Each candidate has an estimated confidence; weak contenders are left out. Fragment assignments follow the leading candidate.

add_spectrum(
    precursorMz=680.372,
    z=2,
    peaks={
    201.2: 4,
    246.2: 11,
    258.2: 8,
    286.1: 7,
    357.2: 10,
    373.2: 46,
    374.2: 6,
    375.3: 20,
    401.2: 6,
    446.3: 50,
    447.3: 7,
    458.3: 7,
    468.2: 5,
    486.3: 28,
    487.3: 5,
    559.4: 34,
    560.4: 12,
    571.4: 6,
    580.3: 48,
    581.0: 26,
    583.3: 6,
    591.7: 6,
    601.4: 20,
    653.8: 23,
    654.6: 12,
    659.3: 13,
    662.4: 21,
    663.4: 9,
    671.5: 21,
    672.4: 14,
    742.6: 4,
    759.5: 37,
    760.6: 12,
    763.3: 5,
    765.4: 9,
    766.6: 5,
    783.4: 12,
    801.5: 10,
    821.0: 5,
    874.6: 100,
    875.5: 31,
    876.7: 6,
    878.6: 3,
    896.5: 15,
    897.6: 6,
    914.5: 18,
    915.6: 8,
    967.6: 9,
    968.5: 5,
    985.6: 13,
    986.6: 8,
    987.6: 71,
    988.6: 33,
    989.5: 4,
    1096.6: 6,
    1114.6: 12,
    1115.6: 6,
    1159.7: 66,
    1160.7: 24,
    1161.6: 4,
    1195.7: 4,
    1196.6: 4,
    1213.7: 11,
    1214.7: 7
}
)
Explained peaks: y(2) +VK (246.2) | y(4) +EA (446.3) | y(5) +L (559.4) | b(3) +LAT (286.1) | b(7) (801.5) | b(8) +L (914.5) | b(10) +EA (1114.6) | b(11) +V (1213.7) | b(7)-H2O (783.4) | b(8)-H2O (896.5) | b(10)-H2O (1096.6) | b(11)-H2O (1195.7) | b(11)-NH3 (1196.6) | a(3) (258.2) | y(4) 13C (447.3) | y(5) 13C (560.4) | b(8) 13C (915.6) | b(10) 13C (1115.6) | b(11) 13C (1214.7)
Rank 1: LATEEKELEAVK - more likely than not, 80%; else LATEEKELAEVK - less likely, 15%
Observed mass: 1358.729 Da

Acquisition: The sample was sourced from Saccharomyces cerevisiae. Sample conditions: material: Snf2-GFP affinity purification; extract: GFP nanobody pull-down, in-gel trypsin digest. Enzyme used for proteolysis: trypsin. Source instrument: Orbitrap Fusion. Fragments were measured at unit resolution, so match them within 0.5 m/z.